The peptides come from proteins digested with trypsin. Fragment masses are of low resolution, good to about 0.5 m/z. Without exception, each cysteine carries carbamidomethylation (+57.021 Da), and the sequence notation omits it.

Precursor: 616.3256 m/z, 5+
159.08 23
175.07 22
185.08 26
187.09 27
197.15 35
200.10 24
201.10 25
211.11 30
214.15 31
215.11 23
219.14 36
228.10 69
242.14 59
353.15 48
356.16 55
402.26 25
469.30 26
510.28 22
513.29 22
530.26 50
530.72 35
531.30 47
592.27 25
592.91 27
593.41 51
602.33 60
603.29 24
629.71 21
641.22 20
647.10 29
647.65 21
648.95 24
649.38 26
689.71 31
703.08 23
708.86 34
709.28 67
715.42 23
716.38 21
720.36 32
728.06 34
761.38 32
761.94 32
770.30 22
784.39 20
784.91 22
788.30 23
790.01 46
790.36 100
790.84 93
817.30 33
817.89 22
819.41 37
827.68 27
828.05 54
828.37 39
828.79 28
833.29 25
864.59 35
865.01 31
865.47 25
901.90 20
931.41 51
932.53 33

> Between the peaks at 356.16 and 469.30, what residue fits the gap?
The step is 113.14; leucine or isoleucine (L/I) has residue mass 113.08 and matches it.

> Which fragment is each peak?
[(175.07, "y1"), (402.26, "y3"), (531.30, "y4"), (602.33, "y5"), (715.42, "y6"), (931.41, "y8"), (901.90, "y16^2"), (647.10, "y17^3"), (689.71, "y18^3"), (728.06, "y19^3"), (790.36, "y21^3"), (828.05, "y22^3"), (228.10, "b2"), (356.16, "b3"), (469.30, "b4"), (513.29, "y4-H2O"), (200.10, "a2"), (603.29, "y5 13C"), (932.53, "y8 13C")]

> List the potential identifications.
VQQLQISVDQHGDNLKNTKSEIAELNR
Est. probability: 99%
Also possible: none close

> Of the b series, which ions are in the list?
b2, b3 and b4.

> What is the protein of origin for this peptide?
Keratin, type II cytoskeletal 4 (KRT4, P19013), residues 334 to 360.